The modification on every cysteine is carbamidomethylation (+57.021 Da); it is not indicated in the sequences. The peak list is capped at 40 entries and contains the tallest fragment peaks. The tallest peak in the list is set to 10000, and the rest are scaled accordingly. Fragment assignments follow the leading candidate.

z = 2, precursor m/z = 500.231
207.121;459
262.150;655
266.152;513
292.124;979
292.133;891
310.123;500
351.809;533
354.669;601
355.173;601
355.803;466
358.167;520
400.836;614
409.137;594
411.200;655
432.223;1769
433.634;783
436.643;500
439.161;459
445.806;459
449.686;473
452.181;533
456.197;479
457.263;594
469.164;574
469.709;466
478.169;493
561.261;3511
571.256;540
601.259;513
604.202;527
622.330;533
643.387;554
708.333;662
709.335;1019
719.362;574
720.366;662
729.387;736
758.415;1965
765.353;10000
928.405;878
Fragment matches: 432.223 -> y4, 561.261 -> y5 +E, 708.333 -> y6 +F, 354.669 -> y6 2+, 765.353 -> y7 +G, 928.405 -> y8 +Y, 292.133 -> b3 +AYG, 358.167 -> y3-NH3, 456.197 -> y8-NH3 2+
Ranked matches:
1. AYGFEGEAR: confident, 99%
Formula: C44H62N12O15
Theoretical neutral mass: 998.4458 Da
Explained intensity: 50%
Bonds covered: 5 of 8
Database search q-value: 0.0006
Protein: TonB-dependent receptor (CCNA_00486, A0A0H3C5I6)
Protein positions: 665-673
Taxon: Caulobacter vibrioides
Order taken from the database: G6-R9

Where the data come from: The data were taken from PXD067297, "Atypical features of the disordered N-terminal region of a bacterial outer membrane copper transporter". organism=Caulobacter vibrioides NA1000. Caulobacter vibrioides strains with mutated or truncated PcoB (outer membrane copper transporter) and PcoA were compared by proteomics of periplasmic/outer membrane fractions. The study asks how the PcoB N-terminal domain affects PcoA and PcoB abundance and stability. Sample conditions: strain: NA1000; medium: PYE. The proteins were cleaved with trypsin. Note that the instrument was timsTOF Pro.